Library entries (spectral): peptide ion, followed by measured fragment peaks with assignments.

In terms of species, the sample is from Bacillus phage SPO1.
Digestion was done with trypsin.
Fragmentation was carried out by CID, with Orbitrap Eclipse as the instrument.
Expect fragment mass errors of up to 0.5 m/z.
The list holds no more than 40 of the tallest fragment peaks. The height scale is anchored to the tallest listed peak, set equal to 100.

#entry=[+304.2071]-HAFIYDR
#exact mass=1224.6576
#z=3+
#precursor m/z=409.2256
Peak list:
- 566.01	100
- 330.64	94 (b3++)
- 453.07	83 (y3)
- 442.14	73 (b1)
- 528.18	71
- 221.67	67 (b1++)
- 316.74	61
- 257.10	59 (b2++)
- 525.67	57
- 387.52	57 (b4++)
- 526.58	45
- 513.14	44 (b2)
- 713.09	39 (y5)
- 207.65	37
- 394.50	35
- 373.33	32
- 377.21	29
- 392.57	23 (y6++)
- 567.09	22
- 175.08	20 (y1)
- 391.10	19
- 660.27	18 (b3)
- 535.27	17
- 400.20	16
- 527.25	16
- 274.66	15 (y4-H2O++)
- 451.17	14
- 120.00	14 (Imm-F)
- 534.15	14
- 784.10	13
- 402.96	13
- 714.15	12 (y5 iso1)
- 191.11	12
- 157.08	12 (y1-H2O)
- 532.97	12
- 218.96	11
- 283.58	11 (y4++)
- 357.30	11 (y5++)
- 454.07	10 (y3 iso1)
- 397.28	10
Confidence: near certain